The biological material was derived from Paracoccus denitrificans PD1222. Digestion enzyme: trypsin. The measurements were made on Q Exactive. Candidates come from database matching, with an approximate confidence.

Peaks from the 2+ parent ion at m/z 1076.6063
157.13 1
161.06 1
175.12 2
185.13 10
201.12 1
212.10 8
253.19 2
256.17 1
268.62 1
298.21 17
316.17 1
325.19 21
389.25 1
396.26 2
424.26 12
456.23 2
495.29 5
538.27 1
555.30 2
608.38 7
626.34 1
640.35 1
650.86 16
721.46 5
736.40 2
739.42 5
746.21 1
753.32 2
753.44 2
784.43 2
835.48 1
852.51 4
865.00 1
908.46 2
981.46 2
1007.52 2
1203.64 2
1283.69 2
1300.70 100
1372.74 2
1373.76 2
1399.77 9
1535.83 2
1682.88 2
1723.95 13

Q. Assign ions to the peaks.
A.
y1 +R 175.12
y9 908.46
y10 +V 1007.52
y12 +PV 1203.64
y13 +P 1300.70
y13²⁺ 650.86
y14 +V 1399.77
y17 +PNL 1723.95
b2 +AI 185.13
b3 +I 298.21
b6 +MPN 640.35
b7 +L 753.44
b8 +V 852.51
b7-NH3 736.40
b8-NH3 835.48
a2 157.13
int. VT 201.12
int. PN 212.10
int. PNL 325.19
int. PNLV 424.26

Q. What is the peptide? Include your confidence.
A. AIIMPNLVPPVVTGAQAAAYR (prob. 0.99)

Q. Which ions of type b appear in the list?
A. b2, b3, b6, b7 and b8.

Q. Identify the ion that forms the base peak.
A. The peak at m/z 1300.70 is the ion y13, which here means the last 13 residues (PPVVTGAQAAAYR), charge 1+.